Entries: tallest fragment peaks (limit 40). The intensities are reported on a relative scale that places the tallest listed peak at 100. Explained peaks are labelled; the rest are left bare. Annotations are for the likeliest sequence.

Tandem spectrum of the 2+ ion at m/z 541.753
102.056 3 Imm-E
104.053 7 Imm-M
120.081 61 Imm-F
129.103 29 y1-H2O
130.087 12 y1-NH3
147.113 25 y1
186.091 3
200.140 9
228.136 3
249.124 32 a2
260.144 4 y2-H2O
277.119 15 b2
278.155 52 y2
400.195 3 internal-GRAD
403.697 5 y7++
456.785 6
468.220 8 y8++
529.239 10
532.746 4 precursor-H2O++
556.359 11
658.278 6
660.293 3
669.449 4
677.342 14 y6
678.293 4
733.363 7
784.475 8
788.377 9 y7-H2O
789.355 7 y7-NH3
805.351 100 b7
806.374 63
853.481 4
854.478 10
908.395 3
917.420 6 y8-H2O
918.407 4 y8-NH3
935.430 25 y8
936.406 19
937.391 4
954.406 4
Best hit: FEEGRADMK
Confidence in the match: 99%
Modified residues: none
Theoretical neutral mass: 1081.4862 Da
Explained intensity: 70%
Protein: Pyruvate, phosphate dikinase (SAMN02745219_00017, A0A1M6A5N3)
Residues: 10-18
Observed mass: 1081.491 Da
Order not shown by the fragments: G4-D7

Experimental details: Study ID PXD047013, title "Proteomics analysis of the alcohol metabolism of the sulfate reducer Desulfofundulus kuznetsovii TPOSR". Species of origin: Desulfofundulus sp. TPOSR. Sample conditions: strain: TPOSR (DSM 110707); genome: GCF_011393055.1; material: cells; treatment: lactate (20 mM) as electron donor; time: mid-exponential phase. Protein digestion was performed with trypsin. The spectra come from Orbitrap Exploris 480, and fragmentation was by HCD.